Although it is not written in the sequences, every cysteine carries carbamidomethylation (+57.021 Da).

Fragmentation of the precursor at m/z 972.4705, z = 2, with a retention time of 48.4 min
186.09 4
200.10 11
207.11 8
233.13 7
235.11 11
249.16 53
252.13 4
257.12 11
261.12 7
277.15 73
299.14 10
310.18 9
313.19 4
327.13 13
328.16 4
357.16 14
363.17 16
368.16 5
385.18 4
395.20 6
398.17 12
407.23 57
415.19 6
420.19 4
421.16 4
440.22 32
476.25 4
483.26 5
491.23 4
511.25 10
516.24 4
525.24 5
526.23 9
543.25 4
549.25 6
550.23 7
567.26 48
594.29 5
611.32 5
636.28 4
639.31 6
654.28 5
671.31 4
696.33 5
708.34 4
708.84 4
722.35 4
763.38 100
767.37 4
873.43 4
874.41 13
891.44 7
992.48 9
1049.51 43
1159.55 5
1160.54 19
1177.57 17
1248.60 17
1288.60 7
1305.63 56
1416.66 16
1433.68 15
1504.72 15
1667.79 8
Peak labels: 186.09 is QG internal; 200.10 is AQ internal; 207.11 is YA-CO internal; 233.13 is PY-CO internal; 235.11 is YA internal; 249.16 is a2; 257.12 is AQG internal; 261.12 is PY internal; 277.15 is b2; 299.14 is YY-CO internal; 310.18 is y2; 327.13 is YY internal; 328.16 is AQGA internal; 357.16 is PVC internal; 363.17 is YAQ internal; 385.18 is QGAQ internal; 398.17 is YYA internal; 407.23 is y3; 415.19 is QGTQ internal; 420.19 is YAQG internal; 421.16 is CPY internal; 440.22 is b3; 483.26 is a4; 511.25 is b4; 526.23 is YYAQ internal; 549.25 is y4-H2O; 550.23 is y4-NH3; 567.26 is y4; 611.32 is a5; 639.31 is b5; 696.33 is b6; 708.34 is y13-H2O^2; 708.84 is y13-H2O^2 isotope; 763.38 is y6; 767.37 is b7; 874.41 is y7-NH3; 891.44 is y7; 992.48 is y8; 1049.51 is y9; 1159.55 is y10-H2O; 1160.54 is y10-NH3; 1177.57 is y10; 1248.60 is y11; 1288.60 is y12-NH3; 1305.63 is y12; 1416.66 is y13-NH3; 1433.68 is y13; 1504.72 is y14; 1667.79 is y15
Proposed sequence: IYYAQGAQGTQPVCPYK - very high, 99%
Mods: only the fixed ones
Error: +0.9 ppm
Intensity explained: 93%
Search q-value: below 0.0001
Taxon: Entamoeba histolytica
Order not fixed by the main ion series: I1-Y2, P12-V13, Y16-K17

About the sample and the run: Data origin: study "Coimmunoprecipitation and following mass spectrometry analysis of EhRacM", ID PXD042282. The material is from Entamoeba histolytica HM-1:IMSS. Recorded for this sample: strain: HM-1:IMSS; material: trophozoites; genotype: HA-EhRacM overexpression; treatment: DSP crosslinking; medium: BIS medium; extract: anti-HA co-immunoprecipitation eluate. The digestion used trypsin. Spectra from Orbitrap Fusion Lumos.